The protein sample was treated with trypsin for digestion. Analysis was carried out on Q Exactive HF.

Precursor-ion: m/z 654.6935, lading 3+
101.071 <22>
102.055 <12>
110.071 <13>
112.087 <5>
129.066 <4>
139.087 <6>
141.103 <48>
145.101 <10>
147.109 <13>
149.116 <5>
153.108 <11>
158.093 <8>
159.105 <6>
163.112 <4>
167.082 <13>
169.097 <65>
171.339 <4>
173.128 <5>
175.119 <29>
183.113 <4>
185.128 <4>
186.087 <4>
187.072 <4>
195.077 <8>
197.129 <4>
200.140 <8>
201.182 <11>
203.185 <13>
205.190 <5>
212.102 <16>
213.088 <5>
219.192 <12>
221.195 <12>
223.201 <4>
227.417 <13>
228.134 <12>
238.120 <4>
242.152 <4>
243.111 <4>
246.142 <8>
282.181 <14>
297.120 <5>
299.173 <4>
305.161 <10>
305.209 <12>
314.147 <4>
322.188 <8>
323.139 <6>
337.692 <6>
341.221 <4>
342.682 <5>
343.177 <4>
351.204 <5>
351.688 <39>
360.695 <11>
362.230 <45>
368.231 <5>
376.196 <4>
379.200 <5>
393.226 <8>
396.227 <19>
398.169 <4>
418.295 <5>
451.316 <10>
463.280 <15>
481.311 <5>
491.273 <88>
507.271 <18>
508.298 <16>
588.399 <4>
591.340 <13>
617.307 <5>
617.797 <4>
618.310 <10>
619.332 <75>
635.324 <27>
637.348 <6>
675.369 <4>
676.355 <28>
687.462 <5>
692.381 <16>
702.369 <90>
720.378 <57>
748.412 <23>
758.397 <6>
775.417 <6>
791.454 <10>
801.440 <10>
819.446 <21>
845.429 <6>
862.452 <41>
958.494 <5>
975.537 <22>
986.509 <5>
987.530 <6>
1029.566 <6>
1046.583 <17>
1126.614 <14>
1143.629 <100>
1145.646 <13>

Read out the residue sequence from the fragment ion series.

Given a precursor m/z of 654.6935 and a charge of 3+, the neutral mass equals 1961.059 Da.

The y ions, taken from the C-terminus, build up from water plus a proton (19.018):
y1 175.119: +156.101 = R
y2 322.188: +147.069 = F
y3 393.226: +71.038 = A
y4 507.271: +114.045 = N
y5 635.324: +128.053 = Q
y6 748.412: +113.088 = L/I
y7 862.452: +114.040 = N
y8 975.537: +113.085 = L/I
y9 1046.583: +71.046 = A
y10 1143.629: +97.046 = P
Subtracting the last y ion from MH+: 818.44 = a gap (residues unknown)

b ladder, starting at 1.007 for a proton, read from the N-terminus:
b1 362.230: +361.223 = G with the terminal +304.21
b2 491.273: +129.043 = E
b3 619.332: +128.059 = Q
b4 720.378: +101.046 = T
b5 819.446: +99.068 = V
b7 987.530: +168.084 = a gap that could be A + P

The assignment is (itraq8)-GEQTVPALNLQNAFR, and calculation gives its mass as 1961.064 Da. Caveat: nothing in these steps tells L from I.

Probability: 0.99
Peaks accounted for: y1 = 175.119, y2 = 322.188, y3 = 393.226, y4 = 507.271, y5 = 635.324, y6 = 748.412, y7 = 862.452, y8 = 975.537, y9 = 1046.583, y10 = 1143.629, b1 = 362.230, b2 = 491.273, b3 = 619.332, b4 = 720.378, b5 = 819.446, b7 = 987.530, y1-NH3 = 158.093, y2-NH3 = 305.161, y3-NH3 = 376.196, y5-NH3 = 618.310, y7-NH3 = 845.429, y8-NH3 = 958.494, y9-NH3 = 1029.566, y10-NH3 = 1126.614, b4-H2O = 702.369, b5-H2O = 801.440, a2 = 463.280, a3 = 591.340, a5 = 791.454, int PA-CO = 141.103, int PA = 169.097, int AL = 185.128, int NA = 186.087, int VP = 197.129, int LN-CO = 200.140, int LN = 228.134, int QN = 243.111, int PAL = 282.181, int ALN = 299.173, int QNA = 314.147, int LNL = 341.221, int PALN = 396.227, immonium Q = 101.071, immonium E = 102.055, immonium R-NH3 = 112.087